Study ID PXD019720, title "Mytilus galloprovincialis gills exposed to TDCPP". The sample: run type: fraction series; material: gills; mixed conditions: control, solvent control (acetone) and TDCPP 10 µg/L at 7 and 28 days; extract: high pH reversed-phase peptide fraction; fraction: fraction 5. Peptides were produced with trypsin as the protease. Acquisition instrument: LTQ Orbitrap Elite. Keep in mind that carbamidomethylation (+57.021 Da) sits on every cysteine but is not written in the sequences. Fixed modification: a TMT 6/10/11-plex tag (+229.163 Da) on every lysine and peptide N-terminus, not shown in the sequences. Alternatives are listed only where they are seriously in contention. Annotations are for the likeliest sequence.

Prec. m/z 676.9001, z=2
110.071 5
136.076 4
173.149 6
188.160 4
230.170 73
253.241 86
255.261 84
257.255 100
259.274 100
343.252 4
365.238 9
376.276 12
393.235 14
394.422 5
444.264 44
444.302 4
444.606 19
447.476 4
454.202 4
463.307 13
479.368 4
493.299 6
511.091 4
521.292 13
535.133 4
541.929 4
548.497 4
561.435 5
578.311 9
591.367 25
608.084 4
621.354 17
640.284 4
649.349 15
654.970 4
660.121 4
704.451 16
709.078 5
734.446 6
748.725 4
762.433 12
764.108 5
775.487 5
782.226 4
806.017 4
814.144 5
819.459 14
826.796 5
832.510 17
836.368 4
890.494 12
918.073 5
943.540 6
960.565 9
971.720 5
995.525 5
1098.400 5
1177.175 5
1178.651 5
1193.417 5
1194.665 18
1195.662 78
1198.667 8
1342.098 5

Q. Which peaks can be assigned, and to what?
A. 376.28 (y(1) +K), 463.31 (y(2) +S), 591.37 (y(4) +GA), 704.45 (y(5) +I), 775.49 (y(6) +A), 832.51 (y(7) +G), 960.57 (y(8) +Q), 393.24 (b(1) +Y), 521.29 (b(2) +Q), 578.31 (b(3) +G), 649.35 (b(4) +A), 762.43 (b(5) +I), 819.46 (b(6) +G), 890.49 (b(7) +A), 943.54 (y(8)-NH3), 365.24 (a(1)), 493.30 (a(2)), 621.35 (a(4)), 136.08 (imm Y), 230.17 (whole tag)

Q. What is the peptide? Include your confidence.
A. YQGAIGASK [high]

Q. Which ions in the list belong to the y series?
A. y1, y2, y4, y5, y6, y7 and y8.